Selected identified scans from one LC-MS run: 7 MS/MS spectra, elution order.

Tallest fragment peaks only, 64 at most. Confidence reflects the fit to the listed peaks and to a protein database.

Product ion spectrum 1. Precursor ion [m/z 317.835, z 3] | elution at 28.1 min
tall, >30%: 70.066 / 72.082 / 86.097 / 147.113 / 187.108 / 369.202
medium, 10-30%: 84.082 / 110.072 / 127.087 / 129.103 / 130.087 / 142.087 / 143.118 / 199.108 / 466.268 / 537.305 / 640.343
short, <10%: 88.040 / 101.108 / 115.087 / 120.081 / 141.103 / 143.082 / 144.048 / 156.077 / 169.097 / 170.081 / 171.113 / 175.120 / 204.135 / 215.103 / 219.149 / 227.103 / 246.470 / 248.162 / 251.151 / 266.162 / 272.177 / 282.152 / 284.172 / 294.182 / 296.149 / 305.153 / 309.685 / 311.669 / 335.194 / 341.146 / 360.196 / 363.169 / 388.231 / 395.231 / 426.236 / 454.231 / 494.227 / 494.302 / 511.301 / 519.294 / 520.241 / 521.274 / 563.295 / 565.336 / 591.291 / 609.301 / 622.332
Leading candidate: DVPENLHK
Probability correct: 99%
Share of listed intensity explained: 72% | Taxon: Mus musculus
Peak identities:
- a_2, 187.11
- immonium P, 70.07
- immonium V, 72.08
- immonium L/I, 86.10
- y_1, 147.11
- y_6²⁺, 369.20
- immonium K-NH3, 84.08
- y_1-H2O, 129.10
- immonium H, 110.07
- y_1-NH3, 130.09
- int PE-CO, 199.11
- y_5, 640.34
- int PEN, 341.15
- y_6-H2O²⁺, 360.20
- b_2, 215.10
- int PE, 227.10
- y_2, 284.17
- y_4, 511.30
- y_2-H2O, 266.16
- y_6³⁺, 246.47
- y_5-H2O, 622.33
- int PENL, 454.23
- immonium K, 101.11
- a_1, 88.04
- int PENLH, 591.29
- y_5-H2O²⁺, 311.67
- int LH, 251.15

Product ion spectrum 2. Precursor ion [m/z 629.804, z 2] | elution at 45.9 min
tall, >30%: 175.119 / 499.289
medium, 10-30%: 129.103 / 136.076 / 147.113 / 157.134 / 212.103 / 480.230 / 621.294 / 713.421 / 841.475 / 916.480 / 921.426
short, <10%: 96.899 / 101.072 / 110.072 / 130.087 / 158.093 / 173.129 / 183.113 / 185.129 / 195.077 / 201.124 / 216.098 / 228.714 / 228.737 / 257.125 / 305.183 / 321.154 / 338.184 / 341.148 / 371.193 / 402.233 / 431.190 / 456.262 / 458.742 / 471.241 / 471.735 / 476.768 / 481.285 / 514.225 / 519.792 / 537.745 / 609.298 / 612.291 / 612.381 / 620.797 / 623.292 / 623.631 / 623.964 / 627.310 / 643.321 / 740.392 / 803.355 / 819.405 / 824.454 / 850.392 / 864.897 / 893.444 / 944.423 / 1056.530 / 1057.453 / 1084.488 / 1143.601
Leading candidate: ALDRC(cam)YAAYR
Probability correct: 99%
Share of listed intensity explained: 34% | Taxon: Mus musculus
Peak identities:
- y_1, 175.12
- y_7²⁺, 480.23
- b_8, 921.43
- parent-NH3²⁺, 621.29
- a_2, 157.13
- immonium Y, 136.08
- b_9, 1084.49
- y_8-NH3, 1057.45
- y_6, 803.36
- y_2-NH3, 321.15
- parent-H2O²⁺, 620.80
- b_7, 850.39
- y_1-NH3, 158.09
- b_2, 185.13
- y_8²⁺, 537.75
- y_2, 338.18
- y_5, 643.32
- b_4, 456.26

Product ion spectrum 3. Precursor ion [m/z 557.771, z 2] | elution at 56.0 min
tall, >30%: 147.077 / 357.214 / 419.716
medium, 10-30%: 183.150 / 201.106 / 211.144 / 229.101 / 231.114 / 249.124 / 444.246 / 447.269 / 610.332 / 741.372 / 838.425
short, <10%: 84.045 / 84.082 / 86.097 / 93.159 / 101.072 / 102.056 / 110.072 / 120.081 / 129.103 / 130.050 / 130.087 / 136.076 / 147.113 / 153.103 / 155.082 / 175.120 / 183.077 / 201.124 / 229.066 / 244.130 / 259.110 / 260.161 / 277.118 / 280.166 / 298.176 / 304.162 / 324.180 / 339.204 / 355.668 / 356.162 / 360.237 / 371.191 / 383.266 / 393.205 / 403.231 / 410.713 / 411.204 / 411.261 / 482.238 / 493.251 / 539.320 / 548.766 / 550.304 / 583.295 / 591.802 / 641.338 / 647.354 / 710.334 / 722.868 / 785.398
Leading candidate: EFPMYSGRK
Probability correct: 99%
Share of listed intensity explained: 43% | Taxon: Mus musculus
Peak identities:
- y_7²⁺, 419.72
- a_2, 249.12
- y_5, 610.33
- y_7, 838.43
- y_6, 741.37
- y_4, 447.27
- a_1, 102.06
- immonium E-H2O, 84.05
- parent-H2O²⁺, 548.77
- y_1-H2O, 129.10
- immonium F, 120.08
- immonium K-NH3, 84.08
- y_1, 147.11
- b_2, 277.12
- b_3-H2O, 356.16
- immonium Y, 136.08
- y_8²⁺, 493.25
- b_2-H2O, 259.11
- y_1-NH3, 130.09
- y_6²⁺, 371.19
- y_7-NH3²⁺, 411.20
- y_7-H2O²⁺, 410.71
- y_3, 360.24

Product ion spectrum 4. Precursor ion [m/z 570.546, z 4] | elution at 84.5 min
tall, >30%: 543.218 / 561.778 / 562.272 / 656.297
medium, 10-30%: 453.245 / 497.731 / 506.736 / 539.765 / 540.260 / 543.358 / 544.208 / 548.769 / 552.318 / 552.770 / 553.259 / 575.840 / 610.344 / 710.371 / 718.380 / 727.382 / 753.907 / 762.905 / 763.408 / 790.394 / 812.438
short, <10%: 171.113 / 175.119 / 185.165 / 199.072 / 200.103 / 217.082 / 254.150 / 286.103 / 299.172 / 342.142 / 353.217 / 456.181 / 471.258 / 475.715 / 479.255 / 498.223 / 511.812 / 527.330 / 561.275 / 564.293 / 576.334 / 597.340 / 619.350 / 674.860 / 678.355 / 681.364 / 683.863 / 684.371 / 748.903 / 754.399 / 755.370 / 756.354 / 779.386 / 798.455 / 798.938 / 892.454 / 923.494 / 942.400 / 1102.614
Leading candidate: KVPRLPATSAESESAVISNGEH
Probability correct: 90%
Share of listed intensity explained: 31% | Taxon: Mus musculus
Peak identities:
- y_6, 656.30
- y_5, 543.22
- b_14-H2O²⁺, 718.38
- b_11²⁺, 575.84
- b_15²⁺ M+1, 763.41
- b_15-H2O²⁺, 753.91
- b_16²⁺, 812.44
- b_15²⁺, 762.91
- b_14²⁺, 727.38
- b_12-H2O²⁺, 610.34
- y_7, 755.37
- b_15-NH3²⁺, 754.40
- b_12²⁺, 619.35
- y_4, 456.18
- b_13-H2O²⁺, 674.86
- y_3, 342.14
- b_13²⁺, 683.86

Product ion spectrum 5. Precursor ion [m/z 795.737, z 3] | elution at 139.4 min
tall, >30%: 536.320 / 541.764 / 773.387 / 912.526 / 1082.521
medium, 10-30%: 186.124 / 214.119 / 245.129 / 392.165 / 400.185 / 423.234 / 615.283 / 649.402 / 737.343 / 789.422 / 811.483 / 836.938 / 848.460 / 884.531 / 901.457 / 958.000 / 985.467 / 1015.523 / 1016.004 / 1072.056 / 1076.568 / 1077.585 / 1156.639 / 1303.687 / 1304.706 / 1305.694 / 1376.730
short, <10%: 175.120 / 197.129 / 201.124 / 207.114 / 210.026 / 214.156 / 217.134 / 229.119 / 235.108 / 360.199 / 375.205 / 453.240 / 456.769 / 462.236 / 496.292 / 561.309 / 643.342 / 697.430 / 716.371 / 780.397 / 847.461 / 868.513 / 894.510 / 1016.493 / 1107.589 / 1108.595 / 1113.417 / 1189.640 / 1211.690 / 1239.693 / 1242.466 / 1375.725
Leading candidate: VRAVASLNTPFM(ox)PPDPDVSPMK
Probability correct: 90%
Share of listed intensity explained: 44% | Taxon: Mus musculus
Peak identities:
- y_10, 1082.52
- y_10²⁺, 541.76
- b_9, 912.53
- y_7, 773.39
- int PFM(ox), 392.17
- b_8, 811.48
- b_12, 1303.69
- y_9, 985.47
- y_13²⁺, 737.34
- a_9, 884.53
- y_11²⁺, 615.28
- b_11, 1156.64
- b_9-H2O, 894.51
- y_3, 375.21
- b_12-H2O²⁺, 643.34
- y_4, 462.24
- y_5, 561.31
- b_9²⁺, 456.77
- b_7, 697.43
- b_12-CH4SO, 1239.69
- b_10-H2O²⁺, 496.29

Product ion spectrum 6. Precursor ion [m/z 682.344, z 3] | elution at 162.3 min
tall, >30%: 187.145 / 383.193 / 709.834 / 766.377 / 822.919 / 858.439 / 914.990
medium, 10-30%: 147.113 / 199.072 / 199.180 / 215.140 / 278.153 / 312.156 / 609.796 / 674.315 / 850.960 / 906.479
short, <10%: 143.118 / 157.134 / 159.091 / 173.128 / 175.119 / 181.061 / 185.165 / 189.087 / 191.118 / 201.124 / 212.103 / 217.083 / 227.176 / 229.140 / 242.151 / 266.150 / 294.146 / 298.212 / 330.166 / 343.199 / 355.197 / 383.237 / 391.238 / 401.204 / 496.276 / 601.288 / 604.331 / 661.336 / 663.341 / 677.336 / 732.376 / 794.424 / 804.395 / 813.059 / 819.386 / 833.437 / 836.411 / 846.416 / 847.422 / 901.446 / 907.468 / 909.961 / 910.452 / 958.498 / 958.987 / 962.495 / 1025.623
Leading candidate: ESLALIAEQGLENC(cam)WRR
Probability correct: 99%
Share of listed intensity explained: 65% | Taxon: Mus musculus
Peak identities:
- y_12²⁺, 766.38
- y_11²⁺, 709.83
- y_13²⁺, 822.92
- y_14²⁺, 858.44
- y_15²⁺, 914.99
- b_4-H2O, 383.19
- b_3-H2O, 312.16
- y_10²⁺, 674.32
- int LI-CO, 199.18
- y_9²⁺, 609.80
- b_2-H2O, 199.07
- y_15-NH3²⁺, 906.48
- b_5-H2O, 496.28
- int SL-CO, 173.13
- b_2, 217.08
- int SL, 201.12
- y_1, 175.12
- y_4, 677.34
- b_4, 401.20
- y_16²⁺, 958.50
- y_9-NH3²⁺, 601.29
- a_2, 189.09
- immonium W, 159.09
- int LAL, 298.21
- int LI, 227.18
- b_3, 330.17

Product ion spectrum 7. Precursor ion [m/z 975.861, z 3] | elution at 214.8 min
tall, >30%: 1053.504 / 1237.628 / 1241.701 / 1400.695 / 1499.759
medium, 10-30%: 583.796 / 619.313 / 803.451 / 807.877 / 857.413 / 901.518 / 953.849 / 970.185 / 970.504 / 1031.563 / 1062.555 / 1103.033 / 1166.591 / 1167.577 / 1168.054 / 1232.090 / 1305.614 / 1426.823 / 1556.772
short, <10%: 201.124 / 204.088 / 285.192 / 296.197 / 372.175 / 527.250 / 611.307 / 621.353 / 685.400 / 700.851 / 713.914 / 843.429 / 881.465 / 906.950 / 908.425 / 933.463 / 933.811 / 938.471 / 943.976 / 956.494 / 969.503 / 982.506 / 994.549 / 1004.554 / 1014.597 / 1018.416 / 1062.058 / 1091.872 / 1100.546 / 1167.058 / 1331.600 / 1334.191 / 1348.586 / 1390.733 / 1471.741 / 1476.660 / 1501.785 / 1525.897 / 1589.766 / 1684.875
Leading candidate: RLYYNLDDIAYVGKPLIDIETEALK
Probability correct: 90%
Share of listed intensity explained: 58% | Taxon: Mus musculus
Peak identities:
- y_11, 1241.70
- b_10, 1237.63
- b_8, 1053.50
- b_11, 1400.70
- b_12, 1499.76
- y_13, 1426.82
- b_13, 1556.77
- b_10²⁺, 619.31
- b_9, 1166.59
- b_9²⁺, 583.80
- parent-NH3³⁺, 970.19
- y_9, 1031.56
- y_7, 803.45
- b_11²⁺, 700.85
- b_8²⁺, 527.25
- y_14, 1525.90
- int VGK, 285.19
- y_13²⁺, 713.91
- y_12²⁺, 685.40
- b_14, 1684.88
- y_18²⁺, 994.55
- b_17²⁺, 1004.55
- y_11²⁺, 621.35
- b_18²⁺, 1062.06
- b_7, 938.47

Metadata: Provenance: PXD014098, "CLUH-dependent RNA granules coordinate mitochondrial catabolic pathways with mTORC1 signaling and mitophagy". The biological material was derived from Mus musculus. Proteins extracted in 4% SDS, acetone precipitated, reduced/alkylated, LysC/trypsin digested, SDB-RPS StageTip desalted; Easy nLC 1000 with 50 cm C18 column, 240 min gradient, Q Exactive Plus DDA top10 HCD; MaxQuant LFQ. Sample details: material: primary hepatocytes; genotype: liver-specific Cluh knockout. Enzyme: trypsin. Fragmentation mode: HCD.